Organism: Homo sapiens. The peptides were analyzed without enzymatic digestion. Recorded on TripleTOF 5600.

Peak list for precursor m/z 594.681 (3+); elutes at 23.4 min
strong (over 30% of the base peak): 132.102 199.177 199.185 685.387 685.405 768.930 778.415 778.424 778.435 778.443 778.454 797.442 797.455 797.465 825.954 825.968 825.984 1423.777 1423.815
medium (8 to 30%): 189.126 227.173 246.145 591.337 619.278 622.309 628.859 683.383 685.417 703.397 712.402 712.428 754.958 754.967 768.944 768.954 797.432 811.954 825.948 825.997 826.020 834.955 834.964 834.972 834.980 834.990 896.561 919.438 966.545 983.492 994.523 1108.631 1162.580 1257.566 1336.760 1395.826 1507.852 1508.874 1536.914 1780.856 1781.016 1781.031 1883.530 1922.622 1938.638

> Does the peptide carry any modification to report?
No, nothing to report.

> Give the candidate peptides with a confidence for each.
IIADVRAAREQISIGGL
ID confidence: 99%

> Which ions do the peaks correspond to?
y1 132.102 | y2 189.126 | a2 199.177 | b2 227.173 | y3 246.145 | y13++ 685.405 | b13-H2O++ 703.397 | b13++ 712.402 | b14++ 768.944 | y15++ 778.435 | b15++ 797.455 | b16++ 825.968 | y16++ 834.972 | b12 1336.760 | b13 1423.815 | a14 1508.874 | b14 1536.914